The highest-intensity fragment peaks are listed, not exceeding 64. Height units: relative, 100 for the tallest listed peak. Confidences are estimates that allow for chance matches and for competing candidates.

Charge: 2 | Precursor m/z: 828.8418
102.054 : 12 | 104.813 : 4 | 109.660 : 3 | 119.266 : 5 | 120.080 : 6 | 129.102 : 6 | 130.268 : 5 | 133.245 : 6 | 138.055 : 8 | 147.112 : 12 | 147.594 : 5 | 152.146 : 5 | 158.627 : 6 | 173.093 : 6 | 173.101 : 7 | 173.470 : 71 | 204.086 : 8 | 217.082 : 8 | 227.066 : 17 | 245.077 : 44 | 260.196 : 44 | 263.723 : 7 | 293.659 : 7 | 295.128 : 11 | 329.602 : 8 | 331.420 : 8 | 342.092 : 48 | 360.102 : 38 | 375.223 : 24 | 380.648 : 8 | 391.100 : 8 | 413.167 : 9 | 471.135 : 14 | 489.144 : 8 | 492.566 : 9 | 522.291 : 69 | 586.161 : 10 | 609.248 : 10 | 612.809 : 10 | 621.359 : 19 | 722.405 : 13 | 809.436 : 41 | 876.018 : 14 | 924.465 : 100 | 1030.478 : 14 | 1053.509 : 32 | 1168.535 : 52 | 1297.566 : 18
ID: EDDEDEDSTVFDIK
How sure: confident
Chemical formula: C68H101N15O33
Calculated mass: 1655.6686 Da
Mass error: +0.3 ppm
Explained intensity: 71%
Species: Homo sapiens
Stretches of unproven order: E1-D2
Fragment assignments:
- a1+, 102.054
- imm F, 120.080
- y1-H2O+, 129.102
- y1+, 147.112
- a2+, 217.082
- b2-H2O+, 227.066
- b2+, 245.077
- y2+, 260.196
- b3-H2O+, 342.092
- b3+, 360.102
- y3+, 375.223
- b4-H2O+, 471.135
- b4+, 489.144
- y4+, 522.291
- b5-H2O+, 586.161
- y5+, 621.359
- y6+, 722.405
- y7+, 809.436
- y8+, 924.465
- y9+, 1053.509
- y10+, 1168.535
- y11+, 1297.566

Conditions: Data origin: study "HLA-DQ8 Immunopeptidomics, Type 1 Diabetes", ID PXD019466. Organism of origin: Homo sapiens. The sample: material: B lymphoblastoid cells (EBV-transformed), HLA-DQ8 immunopurified peptides; extract: anti-HLA-DQ immunoaffinity, acid elution. Take into account that no protease digestion was applied to these peptides. The experiment used Orbitrap Fusion as its mass spectrometer.